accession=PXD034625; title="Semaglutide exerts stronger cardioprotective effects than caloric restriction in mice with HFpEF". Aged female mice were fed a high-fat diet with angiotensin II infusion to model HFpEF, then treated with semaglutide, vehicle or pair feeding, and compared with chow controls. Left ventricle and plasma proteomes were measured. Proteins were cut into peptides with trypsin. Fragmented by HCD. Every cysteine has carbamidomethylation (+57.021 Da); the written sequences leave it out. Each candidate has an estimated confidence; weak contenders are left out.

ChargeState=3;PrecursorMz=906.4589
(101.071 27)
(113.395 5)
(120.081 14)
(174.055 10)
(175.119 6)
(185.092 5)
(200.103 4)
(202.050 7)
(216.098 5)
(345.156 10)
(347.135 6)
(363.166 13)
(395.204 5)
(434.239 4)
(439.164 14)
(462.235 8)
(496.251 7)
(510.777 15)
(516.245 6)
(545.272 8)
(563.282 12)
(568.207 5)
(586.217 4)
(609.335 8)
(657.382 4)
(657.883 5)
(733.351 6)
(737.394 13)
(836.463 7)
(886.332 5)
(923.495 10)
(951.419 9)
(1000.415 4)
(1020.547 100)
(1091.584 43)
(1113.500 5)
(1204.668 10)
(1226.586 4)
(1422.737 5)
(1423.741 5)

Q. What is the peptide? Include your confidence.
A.
* FSQVTPTSFTAQW[+31.9898]IAPSVQLTGYR 0.90

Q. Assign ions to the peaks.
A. Imm-Q 101.07, Imm-F 120.08, y1+ 175.12, internal PS 185.09, internal AQ 200.10, internal SQ 216.10, b3-H2O+ 345.16, internal QW[+31.9898] 347.14, b3+ 363.17, y3+ 395.20, a4+ 434.24, b4+ 462.24, y4+ 496.25, y9++ 510.78, b5-H2O+ 545.27, b5+ 563.28, y5+ 609.34, y6+ 737.39, y7+ 836.46, y8+ 923.50, y9+ 1020.55, y10+ 1091.58, y11+ 1204.67, y12+ 1422.74, y12+ M+1 1423.74

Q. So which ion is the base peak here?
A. The peak at m/z 1020.547 is y9+: the last 9 residues (PSVQLTGYR), charge 1+.

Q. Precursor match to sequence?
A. +1.9 ppm, based on a calculated m/z of 906.4572.